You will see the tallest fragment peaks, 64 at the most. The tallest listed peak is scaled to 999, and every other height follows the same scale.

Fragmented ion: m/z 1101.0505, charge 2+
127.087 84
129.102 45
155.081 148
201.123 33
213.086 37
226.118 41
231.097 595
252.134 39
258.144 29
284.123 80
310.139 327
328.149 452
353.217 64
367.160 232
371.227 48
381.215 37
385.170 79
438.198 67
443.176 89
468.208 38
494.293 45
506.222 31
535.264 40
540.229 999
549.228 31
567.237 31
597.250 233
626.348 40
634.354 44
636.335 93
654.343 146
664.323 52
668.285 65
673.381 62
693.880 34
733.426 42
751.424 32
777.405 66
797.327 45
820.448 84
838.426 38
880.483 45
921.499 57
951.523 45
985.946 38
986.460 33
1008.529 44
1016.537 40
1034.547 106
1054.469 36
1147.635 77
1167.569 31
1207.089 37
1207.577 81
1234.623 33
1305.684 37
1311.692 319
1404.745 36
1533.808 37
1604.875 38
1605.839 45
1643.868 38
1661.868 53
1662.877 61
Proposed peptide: LGLSPGEPSPVLGTVEAGPPDPD
Assignment confidence: probable, 95%
Modifications: none
Formula: C97H153N23O35
Calculated mass: 2200.0899 Da
Error: -1.6 ppm
Bonds covered: 11 of 22
Protein match: Phostensin (PPP1R18, Q6NYC8)
Position in protein: 51-73
Protein's organism: Homo sapiens
Ions assigned:
- 127.087: internal PG-CO
- 155.081: internal PG
- 201.123: internal LS
- 213.086: y2-H2O
- 226.118: internal AGP
- 231.097: y2
- 252.134: internal GPP
- 258.144: internal GLS
- 284.123: internal PGE
- 310.139: internal PPD
- 353.217: b4-H2O
- 367.160: internal GPPD
- 371.227: b4
- 381.215: internal PSPV
- 443.176: y4
- 468.208: internal PGEPS
- 494.293: internal PSPVL
- 540.229: y5
- 597.250: y6
- 626.348: a7
- 636.335: b7-H2O
- 654.343: b7
- 668.285: y7
- 797.327: y8
- 838.426: b9
- 1016.537: b11-H2O
- 1034.547: b11
- 1054.469: y11
- 1147.635: b12
- 1533.808: b16
- 1643.868: b18-H2O
- 1661.868: b18
- 1662.877: b18 iso1

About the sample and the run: Material from Homo sapiens was analysed. Fragmentation mode: HCD.